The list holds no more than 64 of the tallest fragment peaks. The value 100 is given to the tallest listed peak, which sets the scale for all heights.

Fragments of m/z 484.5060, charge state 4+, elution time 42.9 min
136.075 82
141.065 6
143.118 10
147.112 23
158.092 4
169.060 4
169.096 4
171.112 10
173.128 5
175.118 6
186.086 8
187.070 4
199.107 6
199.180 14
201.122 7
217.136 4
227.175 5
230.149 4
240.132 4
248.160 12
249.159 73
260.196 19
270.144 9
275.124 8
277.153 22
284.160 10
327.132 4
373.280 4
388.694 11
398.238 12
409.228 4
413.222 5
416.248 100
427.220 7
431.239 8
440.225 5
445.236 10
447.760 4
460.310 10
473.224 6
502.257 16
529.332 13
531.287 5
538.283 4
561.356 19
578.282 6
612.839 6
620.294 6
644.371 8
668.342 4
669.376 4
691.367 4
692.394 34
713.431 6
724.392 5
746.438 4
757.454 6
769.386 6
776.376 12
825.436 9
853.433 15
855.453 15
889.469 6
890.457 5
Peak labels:
147.112 y(1)
260.196 y(2)
373.280 y(3)
460.310 y(4)
561.356 y(5)
746.438 y(7)
431.239 y(8)++
199.107 b(2)
473.224 b(4)
620.294 b(5)
776.376 b(7)
388.694 b(7)++
889.469 b(8)
445.236 b(8)++
502.257 b(9)++
171.112 a(2)
Candidates, best first: {"TPHHFVGINADGQTSIIK": "99%"}
Calculated mass: 1934.0010 Da | Precursor mass error: -3.2 ppm | Matched intensity: 22% | Observed mass: 1933.995 Da | Stretches of unproven order: T1-P2, V6-G7, G12-Q13
Likely co-fragmented peptide: LYYIPATK (2+, m/z 484.77): y(2) 248.160, b(2) 277.153, y(4) 416.248, y(5) 529.332, y(6) 692.394, y(7) 855.453

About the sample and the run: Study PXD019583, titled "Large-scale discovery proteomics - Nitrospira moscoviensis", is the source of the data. The sample under study is from Nitrospira moscoviensis. Conditions of this sample: run type: fraction series; strain: M-1; genome: NZ_CP011801.1; material: cells; medium: NOB mineral salts medium with nitrite; setting: membrane bioreactor, steady state; extract: soluble protein fraction, high pH reversed-phase fractionated; fraction: high pH fraction 6. The proteins were cleaved with trypsin. The peptides were measured on Q Exactive.